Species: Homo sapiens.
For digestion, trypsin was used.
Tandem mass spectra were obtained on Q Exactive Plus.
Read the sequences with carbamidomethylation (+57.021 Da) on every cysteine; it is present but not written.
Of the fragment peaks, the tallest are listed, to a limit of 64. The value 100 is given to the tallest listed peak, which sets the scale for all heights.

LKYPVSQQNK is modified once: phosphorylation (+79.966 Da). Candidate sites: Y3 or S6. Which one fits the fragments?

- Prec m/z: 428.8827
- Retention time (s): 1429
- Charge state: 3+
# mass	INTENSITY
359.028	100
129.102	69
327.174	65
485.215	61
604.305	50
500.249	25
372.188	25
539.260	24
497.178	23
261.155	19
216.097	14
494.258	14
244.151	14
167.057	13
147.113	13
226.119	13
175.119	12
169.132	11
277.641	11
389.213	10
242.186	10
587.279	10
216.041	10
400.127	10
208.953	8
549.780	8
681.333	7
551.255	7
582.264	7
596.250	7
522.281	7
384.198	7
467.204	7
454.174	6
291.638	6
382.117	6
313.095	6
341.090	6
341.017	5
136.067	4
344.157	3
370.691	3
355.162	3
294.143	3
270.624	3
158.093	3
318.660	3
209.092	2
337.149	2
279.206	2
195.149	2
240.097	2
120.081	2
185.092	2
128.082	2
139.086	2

b3+ at 485.215, y5+ at 604.305 and b5+ at 681.333 can be explained by Y3 but not by S6. The site turns out to be Y3: LKY(+79.97)PVSQQNK.

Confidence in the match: confident, 99%
Fragment matches: 129.102 is y1-H2O+ | 485.215 is b3+ | 604.305 is y5+ | 500.249 is y4-NH3+ | 372.188 is y3-NH3+ | 261.155 is y2+ | 147.113 is y1+ | 389.213 is y3+ | 242.186 is b2+ | 587.279 is y5-NH3+ | 216.041 is Y(ph) immonium | 681.333 is b5+ | 582.264 is b4+ | 467.204 is b3-H2O+ | 291.638 is b4++ | 344.157 is int SQQ | 294.143 is y5-NH3++